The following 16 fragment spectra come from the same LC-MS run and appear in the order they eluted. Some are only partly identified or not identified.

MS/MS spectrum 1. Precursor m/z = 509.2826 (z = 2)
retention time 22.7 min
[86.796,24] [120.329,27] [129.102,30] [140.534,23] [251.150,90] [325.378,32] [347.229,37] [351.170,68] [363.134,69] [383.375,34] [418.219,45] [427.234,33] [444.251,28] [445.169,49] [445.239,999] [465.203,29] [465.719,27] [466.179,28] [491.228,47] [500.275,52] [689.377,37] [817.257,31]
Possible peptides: not identified

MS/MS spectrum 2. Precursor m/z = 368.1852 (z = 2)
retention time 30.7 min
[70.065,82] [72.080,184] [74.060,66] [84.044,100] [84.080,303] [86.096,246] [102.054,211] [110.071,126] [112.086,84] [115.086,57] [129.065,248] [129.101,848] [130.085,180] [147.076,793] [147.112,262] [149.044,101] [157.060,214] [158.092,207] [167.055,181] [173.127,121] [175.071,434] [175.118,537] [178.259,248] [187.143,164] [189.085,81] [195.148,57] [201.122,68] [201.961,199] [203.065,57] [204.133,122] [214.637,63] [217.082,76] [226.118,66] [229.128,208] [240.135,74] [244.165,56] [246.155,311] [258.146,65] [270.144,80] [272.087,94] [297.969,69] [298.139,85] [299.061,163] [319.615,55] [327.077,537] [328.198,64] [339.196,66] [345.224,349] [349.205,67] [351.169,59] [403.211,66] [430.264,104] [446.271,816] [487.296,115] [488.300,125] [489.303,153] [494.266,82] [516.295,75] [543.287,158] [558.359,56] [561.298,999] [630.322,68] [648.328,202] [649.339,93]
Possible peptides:
1. SSDTVAR, 95%
Formula: C28H50N10O13; Calculated monoisotopic mass: 734.3559 Da; Intensity explained: 51%; Bonds covered: 6 of 6
Peak annotations: 72.080 is imm(V) | 74.060 is imm(T) | 112.086 is imm(R-NH3) | 147.076 is a2+ | 157.060 is b2-H2O+ | 158.092 is y1-NH3+ | 173.127 is internal TV-CO | 175.071 is b2+ | 175.118 is y1+ | 189.085 is internal DT-CO | 201.122 is internal TV | 203.065 is internal SD | 214.637 is y4-H2O++ | 217.082 is internal DT | 229.128 is y2-NH3+ | 246.155 is y2+ | 272.087 is b3-H2O+ | 328.198 is y3-NH3+ | 345.224 is y3+ | 446.271 is y4+ | 543.287 is y5-H2O+ | 561.298 is y5+ | 630.322 is y6-H2O+ | 648.328 is y6+

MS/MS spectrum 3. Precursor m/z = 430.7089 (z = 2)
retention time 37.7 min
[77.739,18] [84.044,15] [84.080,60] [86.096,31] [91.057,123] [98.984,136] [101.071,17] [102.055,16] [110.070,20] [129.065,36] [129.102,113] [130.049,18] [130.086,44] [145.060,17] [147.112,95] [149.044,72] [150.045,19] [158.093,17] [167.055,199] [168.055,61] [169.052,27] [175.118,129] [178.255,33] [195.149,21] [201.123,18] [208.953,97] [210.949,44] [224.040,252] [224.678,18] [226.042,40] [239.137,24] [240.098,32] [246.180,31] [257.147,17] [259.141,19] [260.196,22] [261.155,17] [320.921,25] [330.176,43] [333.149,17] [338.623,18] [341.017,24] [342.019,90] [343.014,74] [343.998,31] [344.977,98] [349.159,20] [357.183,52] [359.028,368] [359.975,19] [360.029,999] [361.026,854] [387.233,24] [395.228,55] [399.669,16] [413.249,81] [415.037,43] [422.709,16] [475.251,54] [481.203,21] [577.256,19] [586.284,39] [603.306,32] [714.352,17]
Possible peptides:
1. [Acetyl]-SQQDNVK, 80%
Peak annotations: 84.044 is imm(Q-NH3) | 84.080 is imm(K-NH3) | 101.071 is imm(Q) | 102.055 is a1+ | 129.102 is y1-H2O+ | 130.049 is b1+ | 130.086 is y1-NH3+ | 147.112 is y1+ | 240.098 is b2-H2O+ | 246.180 is y2+ | 357.183 is y6-H2O++ | 475.251 is y4+ | 586.284 is y5-NH3+ | 603.306 is y5+

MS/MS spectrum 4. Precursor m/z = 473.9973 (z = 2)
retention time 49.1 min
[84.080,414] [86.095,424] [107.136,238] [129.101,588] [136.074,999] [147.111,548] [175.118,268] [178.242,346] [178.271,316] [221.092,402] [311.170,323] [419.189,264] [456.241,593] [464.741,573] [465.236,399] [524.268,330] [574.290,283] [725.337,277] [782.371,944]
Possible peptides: not identified

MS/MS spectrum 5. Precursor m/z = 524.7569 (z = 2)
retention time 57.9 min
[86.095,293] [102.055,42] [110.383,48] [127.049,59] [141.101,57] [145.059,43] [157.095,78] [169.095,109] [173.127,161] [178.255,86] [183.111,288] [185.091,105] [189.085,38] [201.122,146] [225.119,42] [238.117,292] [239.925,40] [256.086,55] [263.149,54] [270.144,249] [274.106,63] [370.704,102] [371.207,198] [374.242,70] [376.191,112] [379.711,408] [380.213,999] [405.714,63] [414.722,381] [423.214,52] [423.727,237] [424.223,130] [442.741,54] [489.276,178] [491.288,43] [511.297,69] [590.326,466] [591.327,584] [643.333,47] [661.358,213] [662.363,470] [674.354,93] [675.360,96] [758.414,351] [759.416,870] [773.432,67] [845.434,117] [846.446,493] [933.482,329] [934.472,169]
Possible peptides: unassigned

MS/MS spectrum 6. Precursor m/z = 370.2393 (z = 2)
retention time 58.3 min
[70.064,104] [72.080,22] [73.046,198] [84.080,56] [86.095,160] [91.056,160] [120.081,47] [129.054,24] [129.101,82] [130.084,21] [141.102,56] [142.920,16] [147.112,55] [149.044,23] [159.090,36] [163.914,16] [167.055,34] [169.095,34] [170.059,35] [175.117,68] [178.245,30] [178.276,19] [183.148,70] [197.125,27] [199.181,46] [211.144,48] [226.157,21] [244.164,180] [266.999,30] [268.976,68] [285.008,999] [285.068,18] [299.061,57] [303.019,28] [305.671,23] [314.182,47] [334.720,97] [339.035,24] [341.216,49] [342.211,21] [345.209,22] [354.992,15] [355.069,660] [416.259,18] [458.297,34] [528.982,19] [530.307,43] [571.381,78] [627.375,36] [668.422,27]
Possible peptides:
1. APLITPK, 90%
Formula: C35H62N8O9; Calculated monoisotopic mass: 738.4640 Da; Intensity explained: 25%; Bonds covered: 6 of 6
Peak annotations: 70.064 is imm(P) | 84.080 is imm(K-NH3) | 86.095 is imm(L/I) | 129.101 is y1-H2O+ | 130.084 is y1-NH3+ | 141.102 is a2+ | 147.112 is y1+ | 169.095 is b2+ | 244.164 is y2+ | 334.720 is y6++ | 345.209 is y3+ | 458.297 is y4+ | 571.381 is y5+ | 668.422 is y6+

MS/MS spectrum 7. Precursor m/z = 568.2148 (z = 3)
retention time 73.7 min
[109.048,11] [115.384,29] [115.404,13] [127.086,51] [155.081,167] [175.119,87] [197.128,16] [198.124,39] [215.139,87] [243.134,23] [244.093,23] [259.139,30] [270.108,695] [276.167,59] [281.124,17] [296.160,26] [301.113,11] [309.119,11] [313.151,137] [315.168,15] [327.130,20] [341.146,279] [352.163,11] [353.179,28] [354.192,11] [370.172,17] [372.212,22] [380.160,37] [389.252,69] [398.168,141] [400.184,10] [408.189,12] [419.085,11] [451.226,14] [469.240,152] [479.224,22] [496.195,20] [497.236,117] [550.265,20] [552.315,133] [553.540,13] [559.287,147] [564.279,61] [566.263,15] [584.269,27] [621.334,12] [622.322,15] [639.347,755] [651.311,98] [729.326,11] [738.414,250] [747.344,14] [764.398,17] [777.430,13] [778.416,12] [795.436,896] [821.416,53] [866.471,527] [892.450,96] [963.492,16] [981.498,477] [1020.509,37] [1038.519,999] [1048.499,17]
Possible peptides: no peptide assigned

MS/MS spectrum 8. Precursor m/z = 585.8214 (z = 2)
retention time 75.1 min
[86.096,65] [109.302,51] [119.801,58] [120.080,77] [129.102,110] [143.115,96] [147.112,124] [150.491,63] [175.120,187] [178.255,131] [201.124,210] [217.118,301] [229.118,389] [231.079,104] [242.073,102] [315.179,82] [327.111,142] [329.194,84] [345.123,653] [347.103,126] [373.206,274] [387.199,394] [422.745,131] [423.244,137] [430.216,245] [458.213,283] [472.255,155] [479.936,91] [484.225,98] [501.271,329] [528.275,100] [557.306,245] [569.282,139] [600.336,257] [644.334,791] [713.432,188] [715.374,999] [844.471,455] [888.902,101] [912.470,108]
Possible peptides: unknown

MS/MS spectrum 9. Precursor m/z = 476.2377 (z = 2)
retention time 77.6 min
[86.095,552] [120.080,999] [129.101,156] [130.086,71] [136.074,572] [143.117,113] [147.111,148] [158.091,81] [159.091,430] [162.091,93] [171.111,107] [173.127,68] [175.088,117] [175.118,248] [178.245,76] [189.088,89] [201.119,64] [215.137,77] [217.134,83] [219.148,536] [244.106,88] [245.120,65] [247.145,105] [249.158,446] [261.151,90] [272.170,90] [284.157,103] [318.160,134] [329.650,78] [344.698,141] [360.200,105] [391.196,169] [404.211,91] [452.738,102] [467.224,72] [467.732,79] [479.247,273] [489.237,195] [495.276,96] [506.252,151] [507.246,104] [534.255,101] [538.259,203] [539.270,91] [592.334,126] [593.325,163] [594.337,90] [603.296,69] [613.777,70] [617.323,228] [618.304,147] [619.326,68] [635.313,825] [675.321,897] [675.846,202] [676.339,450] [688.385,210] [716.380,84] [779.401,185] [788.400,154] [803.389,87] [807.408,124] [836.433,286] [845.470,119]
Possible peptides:
1. YLWENAR, 80%
Peak annotations: 86.095 is imm(L/I) | 136.074 is imm(Y) | 158.091 is y1-NH3+ | 159.091 is imm(W) | 175.118 is y1+ | 245.120 is y4++ | 249.158 is a2+ | 329.650 is y5-NH3++ | 360.200 is y3+ | 467.224 is parent-H2O++ | 467.732 is parent-NH3++ | 489.237 is y4+ | 675.321 is y5+ | 788.400 is y6+

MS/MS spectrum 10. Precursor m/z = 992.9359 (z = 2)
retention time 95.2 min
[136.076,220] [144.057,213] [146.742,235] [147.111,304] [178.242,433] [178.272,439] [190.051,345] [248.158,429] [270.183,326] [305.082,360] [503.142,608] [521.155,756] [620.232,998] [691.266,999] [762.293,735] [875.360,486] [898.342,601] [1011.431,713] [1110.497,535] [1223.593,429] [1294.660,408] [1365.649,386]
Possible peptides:
1. [+42.0106]-M[+15.9949]DSEVAALVIDNGSGM[+15.9949]C[+71.0371]K, 90%
Peak annotations: 147.111 is y1+ | 190.051 is b1+ | 305.082 is b2+ | 503.142 is b4-H2O+ | 521.155 is b4+ | 620.232 is b5+ | 691.266 is b6+ | 762.293 is b7+ | 898.342 is y8+ | 1011.431 is y9+ | 1110.497 is y10+ | 1223.593 is y11+ | 1365.649 is y13+

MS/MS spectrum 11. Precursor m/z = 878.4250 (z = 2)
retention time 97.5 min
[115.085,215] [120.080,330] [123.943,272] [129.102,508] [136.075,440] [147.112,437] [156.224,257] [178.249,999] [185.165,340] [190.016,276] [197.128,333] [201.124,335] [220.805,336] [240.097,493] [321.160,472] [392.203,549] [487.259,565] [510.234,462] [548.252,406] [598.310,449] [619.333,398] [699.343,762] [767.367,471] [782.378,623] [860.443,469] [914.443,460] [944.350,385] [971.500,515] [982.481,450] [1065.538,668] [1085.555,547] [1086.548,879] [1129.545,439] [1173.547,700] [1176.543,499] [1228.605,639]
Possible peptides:
1. EQGNVVM[+15.9949]SLYNLAC[+71.0371]K, 90%
Peak annotations: 129.102 is y1-H2O+ | 136.075 is imm(Y) | 147.112 is y1+ | 240.097 is b2-H2O+ | 321.160 is y2+ | 392.203 is y3+ | 510.234 is b5-H2O+ | 619.333 is y5+ | 782.378 is y6+ | 1065.538 is y9-CH4SO+ | 1129.545 is y9+ | 1228.605 is y10+

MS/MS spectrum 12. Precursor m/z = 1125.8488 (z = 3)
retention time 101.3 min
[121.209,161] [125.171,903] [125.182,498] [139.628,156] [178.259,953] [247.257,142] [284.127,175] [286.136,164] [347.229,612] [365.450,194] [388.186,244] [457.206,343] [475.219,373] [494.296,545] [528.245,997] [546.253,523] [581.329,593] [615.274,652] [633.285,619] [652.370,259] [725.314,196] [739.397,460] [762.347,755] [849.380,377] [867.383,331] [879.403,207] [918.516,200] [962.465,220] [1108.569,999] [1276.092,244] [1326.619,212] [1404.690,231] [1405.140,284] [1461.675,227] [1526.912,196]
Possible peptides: none found

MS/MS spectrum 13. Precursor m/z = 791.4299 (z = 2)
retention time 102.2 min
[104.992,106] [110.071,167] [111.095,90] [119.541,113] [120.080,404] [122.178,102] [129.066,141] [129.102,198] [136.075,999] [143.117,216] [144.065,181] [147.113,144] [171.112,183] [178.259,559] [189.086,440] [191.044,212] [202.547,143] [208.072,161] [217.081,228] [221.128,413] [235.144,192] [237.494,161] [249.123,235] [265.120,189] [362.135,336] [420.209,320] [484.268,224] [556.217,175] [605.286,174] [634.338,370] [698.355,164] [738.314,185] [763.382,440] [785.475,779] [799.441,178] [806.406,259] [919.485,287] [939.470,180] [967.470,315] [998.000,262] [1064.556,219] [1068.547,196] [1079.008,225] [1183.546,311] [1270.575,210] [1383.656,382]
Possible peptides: unknown
Part of the spectrum fits: DTYVQFHVLSDTGFETLTGDK (3+, m/z 791.71): 147.113 is y1+ | 217.081 is b2+ | 420.209 is y4+ | 634.338 is y6+ | 763.382 is y7+ | 967.470 is y9+ | 1183.546 is y11+ | 1270.575 is y12+ | 1383.656 is y13+

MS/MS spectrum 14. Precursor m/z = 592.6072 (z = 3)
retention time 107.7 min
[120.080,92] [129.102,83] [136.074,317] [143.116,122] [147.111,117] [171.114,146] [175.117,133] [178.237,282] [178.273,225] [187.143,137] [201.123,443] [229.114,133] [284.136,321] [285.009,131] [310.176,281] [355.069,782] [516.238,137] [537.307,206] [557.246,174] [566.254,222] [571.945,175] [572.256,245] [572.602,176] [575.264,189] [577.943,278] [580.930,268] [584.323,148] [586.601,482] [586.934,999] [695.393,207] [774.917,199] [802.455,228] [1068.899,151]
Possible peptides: no peptide assigned

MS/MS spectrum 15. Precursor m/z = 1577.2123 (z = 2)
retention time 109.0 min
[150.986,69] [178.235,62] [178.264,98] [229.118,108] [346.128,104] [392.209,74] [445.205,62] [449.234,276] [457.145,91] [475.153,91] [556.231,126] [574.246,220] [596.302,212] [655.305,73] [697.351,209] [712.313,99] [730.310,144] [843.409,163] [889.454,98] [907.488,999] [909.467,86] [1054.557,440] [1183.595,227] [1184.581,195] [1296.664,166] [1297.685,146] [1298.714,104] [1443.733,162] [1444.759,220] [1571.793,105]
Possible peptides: no peptide assigned

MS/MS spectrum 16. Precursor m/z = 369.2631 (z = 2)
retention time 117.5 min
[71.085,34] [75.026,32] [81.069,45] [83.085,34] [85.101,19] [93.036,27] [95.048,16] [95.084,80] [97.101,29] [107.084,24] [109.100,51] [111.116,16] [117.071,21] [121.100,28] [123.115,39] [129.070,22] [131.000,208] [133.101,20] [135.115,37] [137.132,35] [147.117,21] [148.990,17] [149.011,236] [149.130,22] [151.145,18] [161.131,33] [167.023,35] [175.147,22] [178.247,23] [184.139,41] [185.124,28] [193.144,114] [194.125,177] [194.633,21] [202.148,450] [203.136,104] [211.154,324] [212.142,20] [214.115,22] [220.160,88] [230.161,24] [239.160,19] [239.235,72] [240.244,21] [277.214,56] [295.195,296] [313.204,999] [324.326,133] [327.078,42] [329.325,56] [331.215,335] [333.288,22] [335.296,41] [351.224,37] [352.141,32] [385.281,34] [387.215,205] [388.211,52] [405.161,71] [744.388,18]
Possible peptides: no reliable match

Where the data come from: Experimental condition: organism: Saccharomyces cerevisiae. Cleaved with trypsin. Fragmented by HCD.